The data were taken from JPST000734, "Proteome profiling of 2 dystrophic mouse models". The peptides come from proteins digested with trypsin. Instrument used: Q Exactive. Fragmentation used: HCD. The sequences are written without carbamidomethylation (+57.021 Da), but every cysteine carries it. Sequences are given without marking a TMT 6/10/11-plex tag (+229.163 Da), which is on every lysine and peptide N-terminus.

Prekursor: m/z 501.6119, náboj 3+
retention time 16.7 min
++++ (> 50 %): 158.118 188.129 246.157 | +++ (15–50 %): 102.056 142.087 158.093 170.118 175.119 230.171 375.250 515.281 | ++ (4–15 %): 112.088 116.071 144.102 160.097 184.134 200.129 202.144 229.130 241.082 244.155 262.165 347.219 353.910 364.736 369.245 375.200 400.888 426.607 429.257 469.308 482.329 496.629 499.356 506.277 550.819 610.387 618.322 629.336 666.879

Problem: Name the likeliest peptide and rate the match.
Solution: RLQEEGSVEAR
Reliability: 0.99
Could also be: nothing close

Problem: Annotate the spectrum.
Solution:
mz,ion
102.056,imm E
112.088,imm R-NH3
158.093,y(1)-NH3
175.119,y(1)
229.130,y(2)-NH3
230.171,whole tag
246.157,y(2)
375.200,y(3)
482.329,b(2)-NH3
499.356,b(2)
506.277,b(7)-H2O++
515.281,b(7)++
610.387,b(3)-NH3
618.322,y(6)
629.336,b(9)++

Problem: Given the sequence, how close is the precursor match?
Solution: The calculated m/z equals 501.6090; accordingly, the error equals +5.8 ppm.